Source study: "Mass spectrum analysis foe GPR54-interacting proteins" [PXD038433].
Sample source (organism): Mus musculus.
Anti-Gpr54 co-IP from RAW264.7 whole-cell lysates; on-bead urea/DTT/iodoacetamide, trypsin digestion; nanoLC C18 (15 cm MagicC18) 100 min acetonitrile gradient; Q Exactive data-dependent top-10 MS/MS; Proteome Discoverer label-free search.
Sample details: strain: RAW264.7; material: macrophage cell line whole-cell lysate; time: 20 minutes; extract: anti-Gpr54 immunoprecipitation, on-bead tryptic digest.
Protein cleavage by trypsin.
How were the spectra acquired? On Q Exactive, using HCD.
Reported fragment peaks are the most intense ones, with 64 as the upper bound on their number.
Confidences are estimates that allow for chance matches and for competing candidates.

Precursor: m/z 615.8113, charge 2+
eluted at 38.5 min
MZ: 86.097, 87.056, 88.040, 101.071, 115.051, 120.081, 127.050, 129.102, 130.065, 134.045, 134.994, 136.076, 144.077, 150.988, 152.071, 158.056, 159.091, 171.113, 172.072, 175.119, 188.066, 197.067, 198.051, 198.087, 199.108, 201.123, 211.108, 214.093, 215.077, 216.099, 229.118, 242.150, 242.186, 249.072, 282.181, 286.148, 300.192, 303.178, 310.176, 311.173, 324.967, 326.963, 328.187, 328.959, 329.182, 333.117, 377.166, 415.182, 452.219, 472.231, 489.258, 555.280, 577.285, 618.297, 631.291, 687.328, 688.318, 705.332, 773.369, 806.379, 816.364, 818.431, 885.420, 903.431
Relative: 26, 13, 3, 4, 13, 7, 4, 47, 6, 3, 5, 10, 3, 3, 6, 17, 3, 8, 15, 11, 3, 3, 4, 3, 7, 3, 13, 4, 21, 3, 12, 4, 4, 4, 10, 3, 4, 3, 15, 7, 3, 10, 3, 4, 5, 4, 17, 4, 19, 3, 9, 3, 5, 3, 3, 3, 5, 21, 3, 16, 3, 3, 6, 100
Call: [Formyl]-LSVPTSEWQR
P(correct): 85%
Alternatives: none of these, probability 15%
Modifications: formylation on the N-terminus
Elemental formula: C54H83N15O18
Mass error: +3.2 ppm
Cleavages seen: 8 of 9
Precursor neutral mass: 1229.608 Da
Order not shown by the fragments: L1-S2
Assigned peaks:
mz,ion
175.12,y1
303.18,y2
489.26,y3
618.30,y4
705.33,y5
806.38,y6
903.43,y7
452.22,y7++
229.12,b2
328.19,b3
286.15,y2-NH3
472.23,y3-NH3
687.33,y5-H2O
885.42,y7-H2O
211.11,b2-H2O
310.18,b3-H2O
201.12,a2
300.19,a3
171.11,internal PT-CO
199.11,internal PT
415.18,internal PTSE
86.10,imm. L/I
101.07,imm. Q
159.09,imm. W